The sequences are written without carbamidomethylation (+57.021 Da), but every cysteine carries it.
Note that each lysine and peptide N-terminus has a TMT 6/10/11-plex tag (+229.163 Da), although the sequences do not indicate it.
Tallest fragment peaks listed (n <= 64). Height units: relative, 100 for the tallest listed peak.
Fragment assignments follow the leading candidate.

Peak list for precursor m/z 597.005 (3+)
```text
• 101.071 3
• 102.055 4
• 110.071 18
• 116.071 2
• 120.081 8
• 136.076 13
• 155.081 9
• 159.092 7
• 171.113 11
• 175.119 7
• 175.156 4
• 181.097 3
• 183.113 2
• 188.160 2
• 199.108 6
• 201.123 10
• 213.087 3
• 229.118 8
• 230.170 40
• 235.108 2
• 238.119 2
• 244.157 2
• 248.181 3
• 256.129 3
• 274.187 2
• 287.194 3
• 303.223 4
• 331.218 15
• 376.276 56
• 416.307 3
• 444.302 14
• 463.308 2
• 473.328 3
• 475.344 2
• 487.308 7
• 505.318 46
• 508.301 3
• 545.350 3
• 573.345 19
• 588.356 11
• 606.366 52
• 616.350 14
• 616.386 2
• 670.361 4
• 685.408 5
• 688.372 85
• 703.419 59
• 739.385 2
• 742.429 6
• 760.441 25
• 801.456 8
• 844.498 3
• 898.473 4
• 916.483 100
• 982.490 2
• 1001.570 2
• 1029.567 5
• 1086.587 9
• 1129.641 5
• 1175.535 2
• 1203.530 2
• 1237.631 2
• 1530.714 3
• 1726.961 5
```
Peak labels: Imm-E 102.055, int GP 155.081, int LG 171.113, int PT-H2O 181.097, int PT 199.108, int DI-CO 201.123, int DI 229.118, intact tag 230.170, int GPT-H2O 238.119, y2-H2O++ 244.157, int GPT 256.129, a1+ 303.223, b1+ 331.218, y1+ 376.276, a2+ 416.307, b2+ 444.302, y2-H2O+ 487.308, y2+ 505.318, a3+ 545.350, b3+ 573.345, y3-H2O+ 588.356, y3+ 606.366, b4-H2O+ 670.361, y4-H2O+ 685.408, b4+ 688.372, y4+ 703.419, y5-H2O+ 742.429, y5+ 760.441, b5+ 801.456, b6-H2O+ 898.473, b6+ 916.483, a7+ 1001.570, b7+ 1029.567, b8+ 1086.587
Rank 1: TLEDIDLGPTEK
Estimated confidence: 99%
Modified residues: only the fixed ones | Calculated monoisotopic mass: 1787.9922 Da | Backbone bonds with an ion: 11 of 11 | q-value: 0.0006 | Species: Homo sapiens | Stretches of unproven order: none

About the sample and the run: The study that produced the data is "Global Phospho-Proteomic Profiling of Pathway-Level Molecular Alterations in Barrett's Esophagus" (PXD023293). The material is from Homo sapiens. Experimental condition: material: esophageal biopsy; multiplexed: Barrett's esophagus, paired adjacent normal and non-Barrett's control biopsies. Cleaved with trypsin. The instrument in this experiment was Q Exactive HF-X. Fragments with a clear isotope pattern were recalculated as singly charged ions.